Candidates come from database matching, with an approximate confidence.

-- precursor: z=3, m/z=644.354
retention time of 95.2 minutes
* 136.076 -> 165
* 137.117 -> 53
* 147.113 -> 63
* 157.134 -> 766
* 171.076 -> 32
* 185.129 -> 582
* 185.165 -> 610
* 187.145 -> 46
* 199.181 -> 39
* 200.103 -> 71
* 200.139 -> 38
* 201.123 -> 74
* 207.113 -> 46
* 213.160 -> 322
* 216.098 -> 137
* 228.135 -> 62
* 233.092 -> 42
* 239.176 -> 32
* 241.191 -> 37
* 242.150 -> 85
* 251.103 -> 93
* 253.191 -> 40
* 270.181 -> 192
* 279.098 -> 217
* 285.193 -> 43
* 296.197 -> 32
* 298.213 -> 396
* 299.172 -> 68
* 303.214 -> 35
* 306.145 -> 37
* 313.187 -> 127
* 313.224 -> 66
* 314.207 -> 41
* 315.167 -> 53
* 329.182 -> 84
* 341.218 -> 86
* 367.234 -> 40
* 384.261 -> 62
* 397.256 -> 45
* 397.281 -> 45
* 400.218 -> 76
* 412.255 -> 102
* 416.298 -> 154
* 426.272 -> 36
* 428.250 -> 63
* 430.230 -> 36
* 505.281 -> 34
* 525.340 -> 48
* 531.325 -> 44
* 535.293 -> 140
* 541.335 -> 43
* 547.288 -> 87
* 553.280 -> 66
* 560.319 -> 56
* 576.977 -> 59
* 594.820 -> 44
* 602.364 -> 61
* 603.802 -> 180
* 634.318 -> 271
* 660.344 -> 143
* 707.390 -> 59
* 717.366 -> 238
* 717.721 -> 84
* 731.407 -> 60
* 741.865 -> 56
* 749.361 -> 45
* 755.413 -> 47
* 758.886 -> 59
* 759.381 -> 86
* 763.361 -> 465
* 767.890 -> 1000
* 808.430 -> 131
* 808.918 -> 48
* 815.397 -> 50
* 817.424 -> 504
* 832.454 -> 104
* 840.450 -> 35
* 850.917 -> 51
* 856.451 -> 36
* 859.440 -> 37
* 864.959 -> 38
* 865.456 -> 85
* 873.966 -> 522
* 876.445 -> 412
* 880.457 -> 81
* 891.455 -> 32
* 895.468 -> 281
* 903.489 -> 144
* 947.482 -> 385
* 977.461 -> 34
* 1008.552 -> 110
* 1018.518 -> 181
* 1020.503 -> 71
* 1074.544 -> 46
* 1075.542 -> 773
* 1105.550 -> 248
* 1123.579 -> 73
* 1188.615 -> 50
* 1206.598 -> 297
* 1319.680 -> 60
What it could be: {"AILVTNLTSDATEADLRK": "near certain, 99%"}
Formula: C82H143N23O30; Monoisotopic mass: 1930.0371 Da; Backbone bonds with an ion: 16 of 17; Protein match: DNA-binding protein modulo (mod, P13469); Organism: Drosophila melanogaster
Interpreted peaks: [(147.113, "y1"), (157.134, "a2"), (185.129, "b2"), (185.165, "internal LV-CO"), (200.139, "y3-NH3++"), (201.123, "internal VT"), (213.160, "internal LV"), (216.098, "internal TN"), (228.135, "internal NL"), (296.197, "internal LVT-H2O"), (298.213, "b3"), (303.214, "y2"), (314.207, "internal LVT"), (315.167, "internal VTN"), (329.182, "internal TNL"), (397.281, "b4"), (416.298, "y3"), (428.250, "internal LVTN"), (430.230, "internal TNLT"), (531.325, "y4"), (553.280, "y10++"), (602.364, "y5"), (603.802, "y11++"), (660.344, "y12++"), (717.366, "y13++"), (731.407, "y6"), (758.886, "y14-H2O++"), (759.381, "y14-NH3++"), (767.890, "y14++"), (808.918, "y15-NH3++"), (817.424, "y15++"), (832.454, "y7"), (864.959, "y16-H2O++"), (865.456, "y16-NH3++"), (873.966, "y16++"), (903.489, "y8"), (1018.518, "y9"), (1105.550, "y10"), (1206.598, "y11"), (1319.680, "y12")]

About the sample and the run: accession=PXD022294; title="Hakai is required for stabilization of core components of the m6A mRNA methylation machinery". The sample was sourced from Drosophila melanogaster. Recorded for this sample: strain: S2R+; material: cells; silac mix: Hakai knockdown (heavy) vs lacZ control knockdown (light), forward. Digestion enzyme: trypsin. Note that the data were acquired on Q Exactive Plus with HCD fragmentation.